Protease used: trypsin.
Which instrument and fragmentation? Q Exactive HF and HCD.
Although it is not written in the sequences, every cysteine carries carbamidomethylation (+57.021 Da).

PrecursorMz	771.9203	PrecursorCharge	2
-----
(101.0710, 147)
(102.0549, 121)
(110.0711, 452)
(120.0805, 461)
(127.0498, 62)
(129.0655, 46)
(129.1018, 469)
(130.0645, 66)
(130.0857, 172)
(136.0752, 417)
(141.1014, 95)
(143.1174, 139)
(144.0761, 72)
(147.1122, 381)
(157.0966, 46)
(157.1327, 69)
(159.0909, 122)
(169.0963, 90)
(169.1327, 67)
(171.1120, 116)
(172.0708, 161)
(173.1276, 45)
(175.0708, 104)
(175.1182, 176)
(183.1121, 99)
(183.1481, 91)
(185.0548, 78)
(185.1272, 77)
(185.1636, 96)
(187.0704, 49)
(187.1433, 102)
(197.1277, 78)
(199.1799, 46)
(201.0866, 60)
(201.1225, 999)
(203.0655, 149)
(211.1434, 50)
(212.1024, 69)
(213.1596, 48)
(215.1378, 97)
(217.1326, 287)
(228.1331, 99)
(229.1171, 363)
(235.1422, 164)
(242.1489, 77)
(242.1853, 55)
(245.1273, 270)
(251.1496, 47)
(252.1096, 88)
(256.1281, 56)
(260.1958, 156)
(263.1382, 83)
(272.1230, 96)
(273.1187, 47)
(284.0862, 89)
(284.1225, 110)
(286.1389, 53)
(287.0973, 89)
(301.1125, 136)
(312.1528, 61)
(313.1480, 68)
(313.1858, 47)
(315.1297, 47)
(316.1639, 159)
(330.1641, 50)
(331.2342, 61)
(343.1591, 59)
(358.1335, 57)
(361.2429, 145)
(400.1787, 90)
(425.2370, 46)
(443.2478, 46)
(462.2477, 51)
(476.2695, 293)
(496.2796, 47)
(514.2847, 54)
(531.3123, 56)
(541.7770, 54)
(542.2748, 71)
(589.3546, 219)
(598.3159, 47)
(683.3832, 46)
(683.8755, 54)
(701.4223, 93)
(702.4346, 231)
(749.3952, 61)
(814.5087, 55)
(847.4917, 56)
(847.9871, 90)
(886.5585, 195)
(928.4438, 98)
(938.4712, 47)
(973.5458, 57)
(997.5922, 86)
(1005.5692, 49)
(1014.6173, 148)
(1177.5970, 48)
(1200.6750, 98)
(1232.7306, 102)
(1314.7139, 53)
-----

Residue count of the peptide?
Peptide length = 14 residues.

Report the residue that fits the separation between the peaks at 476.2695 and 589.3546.
The residue matching the gap of 113.0851 is leucine or isoleucine (L/I), residue mass 113.0841.

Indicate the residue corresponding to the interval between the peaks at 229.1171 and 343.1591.
Between the peaks lies a gap of 114.0420, matching asparagine (N), for which the residue mass is 114.0429.

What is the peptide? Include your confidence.
DLNGEQLALIDTIK - 99%

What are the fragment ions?
101.07	Imm-Q
102.05	Imm-E
129.10	y1-H2O
130.09	y1-NH3
147.11	y1
201.12	a2
229.12	b2
242.19	y2-H2O
260.20	y2
301.11	int(NGE)
312.15	int(IDT-H2O)
313.19	int(QLA)
315.13	int(GEQ)
330.16	int(IDT)
343.16	b3
361.24	y3
400.18	b4
443.25	int(LIDT)
476.27	y4
589.35	y5
702.43	y6
886.56	y8
997.59	y9-NH3
1014.62	y9
1200.68	y11
1314.71	y12

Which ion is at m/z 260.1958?
At m/z 260.1958 the ion is y2, which denotes the last 2 residues (IK), charge 1+.

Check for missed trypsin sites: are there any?
No missed sites.

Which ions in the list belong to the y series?
y1, y2, y3, y4, y5, y6, y8, y9, y11 and y12.

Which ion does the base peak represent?
Identity of m/z 201.1225: a2 - the first 2 residues (DL), charge 1+, minus CO.